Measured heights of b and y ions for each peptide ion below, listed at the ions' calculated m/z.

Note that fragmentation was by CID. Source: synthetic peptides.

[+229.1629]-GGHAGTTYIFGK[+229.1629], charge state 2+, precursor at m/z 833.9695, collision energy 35
    287.192 ... 0.08 b1
    344.213 ... 0.20 b2
    355.693 ... 0.03 b6++
    376.276 ... 0.36 y1
    433.297 ... 0.56 y2
    481.272 ... 0.58 b3
    487.748 ... 0.06 b8++
    544.290 ... 0.03 b9++
    552.309 ... 0.44 b4
    558.319 ... 0.09 y8++
    580.366 ... 0.98 y3
    609.331 ... 0.20 b5
    617.825 ... 0.02 b10++
    662.367 ... 0.14 y10++
    690.877 ... 0.04 y11++
    693.450 ... 0.47 y4
    710.378 ... 0.23 b6
    811.426 ... 0.42 b7
    856.513 ... 0.34 y5
    957.561 ... 0.37 y6
    974.489 ... 0.41 b8
    1058.608 ... 0.26 y7
    1087.573 ... 0.65 b9
    1115.630 ... 1.00 y8
    1186.667 ... 0.47 y9
    1234.642 ... 0.34 b10
    1291.663 ... 0.12 b11
    1323.726 ... 0.12 y10
    1380.747 ... 0.07 y11

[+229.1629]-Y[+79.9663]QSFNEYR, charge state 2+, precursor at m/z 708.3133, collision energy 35
    338.182 ... 0.71 y2
    408.188 ... 0.01 y6++
    467.225 ... 0.12 y3
    472.217 ... 0.02 y7++
    473.200 ... 0.13 b1
    581.268 ... 0.17 y4
    601.258 ... 0.13 b2
    688.290 ... 0.09 b3
    728.336 ... 0.09 y5
    815.368 ... 0.14 y6
    835.359 ... 0.17 b4
    943.427 ... 0.14 y7
    949.402 ... 0.27 b5
    1078.444 ... 1.00 b6
    1241.508 ... 0.27 b7

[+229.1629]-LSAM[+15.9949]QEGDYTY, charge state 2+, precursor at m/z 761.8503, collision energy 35
    283.129 ... 0.42 y2
    343.254 ... 0.12 b1
    430.286 ... 0.04 b2
    446.192 ... 0.12 y3
    501.323 ... 0.12 b3
    618.241 ... 0.17 y5
    648.359 ... 0.50 b4
    747.283 ... 0.21 y6
    776.417 ... 0.29 b5
    875.342 ... 0.08 y7
    905.460 ... 0.46 b6
    962.481 ... 0.12 b7
    1022.377 ... 0.08 y8
    1077.508 ... 0.58 b8
    1180.446 ... 0.08 y10
    1240.572 ... 1.00 b9

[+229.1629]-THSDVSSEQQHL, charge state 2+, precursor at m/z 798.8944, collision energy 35
    269.161 ... 0.13 y2
    468.277 ... 0.04 b2
    525.278 ... 0.09 y4
    536.759 ... 0.09 b8++
    565.260 ... 0.04 y10++
    600.788 ... 0.22 b9++
    654.321 ... 0.04 y5
    664.818 ... 0.43 b10++
    670.336 ... 0.30 b4
    733.347 ... 1.00 b11++
    741.353 ... 0.22 y6
    769.404 ... 0.30 b5
    856.436 ... 0.13 b6
    927.453 ... 0.17 y8
    1072.511 ... 0.13 b8
    1200.569 ... 0.17 b9
    1266.571 ... 0.09 y11
    1328.628 ... 0.43 b10

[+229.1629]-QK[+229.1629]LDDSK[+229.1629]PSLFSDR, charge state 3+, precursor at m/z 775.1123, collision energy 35
    358.229 ... 0.03 b1
    377.178 ... 0.02 y3
    414.789 ... 0.01 b3++
    472.302 ... 0.14 b4++
    524.246 ... 0.01 y4
    529.816 ... 0.12 b5++
    573.332 ... 0.01 b6++
    589.840 ... 0.02 y8++
    633.356 ... 1.00 y9++
    637.330 ... 0.07 y5
    690.870 ... 0.52 y10++
    715.487 ... 0.03 b2
    724.362 ... 0.05 y6
    748.383 ... 0.04 y11++
    751.961 ... 0.22 b7++
    804.925 ... 0.04 y12++
    821.415 ... 0.11 y7
    828.571 ... 0.02 b3
    844.003 ... 0.03 b9++
    900.545 ... 0.04 b10++
    943.598 ... 0.32 b4
    974.080 ... 0.06 b11++
    983.554 ... 0.02 y13++
    1017.596 ... 0.03 b12++
    1058.625 ... 0.41 b5
    1075.109 ... 0.65 b13++
    1265.705 ... 0.07 y9
    1380.732 ... 0.04 y10

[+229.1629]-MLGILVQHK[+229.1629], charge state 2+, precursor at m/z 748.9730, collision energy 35
    361.211 ... 0.36 b1
    370.734 ... 0.01 y4++
    376.276 ... 1.00 y1
    474.295 ... 0.36 b2
    512.329 ... 0.06 y7++
    513.335 ... 0.71 y2
    531.316 ... 0.40 b3
    561.339 ... 0.11 b8++
    568.871 ... 0.09 y8++
    641.393 ... 0.46 y3
    644.400 ... 0.86 b4
    757.484 ... 0.53 b5
    853.546 ... 0.65 y5
    856.553 ... 0.66 b6
    966.630 ... 0.13 y6
    984.611 ... 0.54 b7
    1023.651 ... 0.65 y7
    1121.670 ... 0.35 b8
    1136.735 ... 0.41 y8

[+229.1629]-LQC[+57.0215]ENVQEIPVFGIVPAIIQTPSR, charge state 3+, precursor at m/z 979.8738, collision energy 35
    343.254 ... 0.02 b1
    359.204 ... 0.04 y3
    460.251 ... 0.06 y4
    471.313 ... 0.02 b2
    491.788 ... 0.03 y9++
    541.322 ... 0.02 y10++
    588.310 ... 0.07 y5
    631.344 ... 0.01 b3
    699.909 ... 0.03 y13++
    701.394 ... 0.20 y6
    749.443 ... 0.01 y14++
    760.386 ... 0.03 b4
    797.969 ... 0.16 y15++
    814.478 ... 0.05 y7
    854.511 ... 0.03 y16++
    874.429 ... 0.06 b5
    885.515 ... 0.04 y8
    982.568 ... 0.10 y9
    1081.636 ... 0.29 y10
    1089.618 ... 0.01 y20++
    1101.556 ... 0.04 b7
    1194.720 ... 0.07 y11
    1230.599 ... 0.08 b8
    1234.154 ... 0.02 y22++
    1251.742 ... 0.16 y12
    1298.184 ... 0.01 y23++
    1343.683 ... 1.00 b9
    1398.810 ... 0.04 y13
    1539.804 ... 0.06 b11
    1594.932 ... 0.13 y15
    1686.872 ... 0.02 b12
    1856.978 ... 0.02 b14
    1956.046 ... 0.04 b15

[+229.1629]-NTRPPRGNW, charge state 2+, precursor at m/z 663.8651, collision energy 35
    319.140 ... 0.01 y2
    344.213 ... 0.07 b1
    363.688 ... 0.02 y6++
    441.738 ... 0.01 y7++
    445.261 ... 0.05 b2
    476.288 ... 0.32 b6++
    492.262 ... 0.06 y8++
    504.799 ... 0.11 b7++
    532.263 ... 0.06 y4
    561.820 ... 1.00 b8++
    601.362 ... 0.31 b3
    629.315 ... 0.03 y5
    726.368 ... 0.44 y6
    882.469 ... 0.02 y7
    983.517 ... 0.03 y8

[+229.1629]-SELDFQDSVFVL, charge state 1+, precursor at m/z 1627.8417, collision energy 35
    559.329 ... 0.03 b3
    674.356 ... 0.26 b4
    821.424 ... 0.08 b5
    949.483 ... 0.11 b6
    1064.510 ... 0.57 b7
    1069.520 ... 0.07 y9
    1151.542 ... 0.22 b8
    1250.610 ... 0.38 b9
    1397.679 ... 0.62 b10
    1496.747 ... 1.00 b11

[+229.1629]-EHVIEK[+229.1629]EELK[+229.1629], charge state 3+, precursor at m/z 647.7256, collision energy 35
    248.639 ... 0.17 b2++
    376.276 ... 0.33 y1
    489.360 ... 0.28 y2
    496.272 ... 0.33 b2
    595.340 ... 0.44 b3
    597.866 ... 0.17 b6++
    617.376 ... 0.33 y6++
    618.402 ... 0.33 y3
    662.387 ... 0.22 b7++
    673.918 ... 1.00 y7++
    708.424 ... 0.22 b4
    723.453 ... 0.28 y8++
    726.909 ... 0.33 b8++
    747.445 ... 0.22 y4
    783.451 ... 0.22 b9++
    791.982 ... 0.56 y9++
    837.467 ... 0.28 b5
    1104.703 ... 0.06 y5